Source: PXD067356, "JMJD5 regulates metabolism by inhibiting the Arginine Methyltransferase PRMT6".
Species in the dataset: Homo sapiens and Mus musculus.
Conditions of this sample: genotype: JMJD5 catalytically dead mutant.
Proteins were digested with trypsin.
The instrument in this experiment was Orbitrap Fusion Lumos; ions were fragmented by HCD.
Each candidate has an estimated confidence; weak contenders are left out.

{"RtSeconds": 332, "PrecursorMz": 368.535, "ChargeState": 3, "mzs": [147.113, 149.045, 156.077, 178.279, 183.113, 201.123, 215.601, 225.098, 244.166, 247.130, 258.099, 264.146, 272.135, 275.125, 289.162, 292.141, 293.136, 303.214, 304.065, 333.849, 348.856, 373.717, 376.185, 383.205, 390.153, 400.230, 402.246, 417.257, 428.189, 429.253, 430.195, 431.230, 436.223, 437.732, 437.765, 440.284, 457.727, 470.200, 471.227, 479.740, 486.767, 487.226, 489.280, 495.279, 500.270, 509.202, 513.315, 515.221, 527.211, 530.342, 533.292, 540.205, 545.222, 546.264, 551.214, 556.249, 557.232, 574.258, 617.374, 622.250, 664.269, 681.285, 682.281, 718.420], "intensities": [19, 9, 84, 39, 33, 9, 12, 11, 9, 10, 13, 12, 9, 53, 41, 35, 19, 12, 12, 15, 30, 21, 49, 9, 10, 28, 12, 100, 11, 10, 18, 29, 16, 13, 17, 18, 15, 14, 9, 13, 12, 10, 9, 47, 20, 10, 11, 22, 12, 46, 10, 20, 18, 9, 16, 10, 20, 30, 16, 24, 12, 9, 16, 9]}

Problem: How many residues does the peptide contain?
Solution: Its length is 9 residues.

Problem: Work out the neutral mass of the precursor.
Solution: First m/z − 1.00728, then × 3: 1102.583 Da.

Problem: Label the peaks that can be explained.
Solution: y1 at 147.11, y2 at 303.21, y3 at 417.26, y4 at 530.34, y5 at 617.37, y6 at 718.42, y7^2 at 437.77, y8^2 at 495.28, b4 at 487.23, b5 at 574.26, y3-NH3 at 400.23, y4-NH3 at 513.32, y7-NH3^2 at 429.25, y8-NH3^2 at 486.77, b4-NH3 at 470.20, b5-H2O at 556.25, b5-NH3 at 557.23, a5 at 546.26

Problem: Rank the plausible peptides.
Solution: {"NDRTSLNRK": "high"}

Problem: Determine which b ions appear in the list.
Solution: b4 and b5.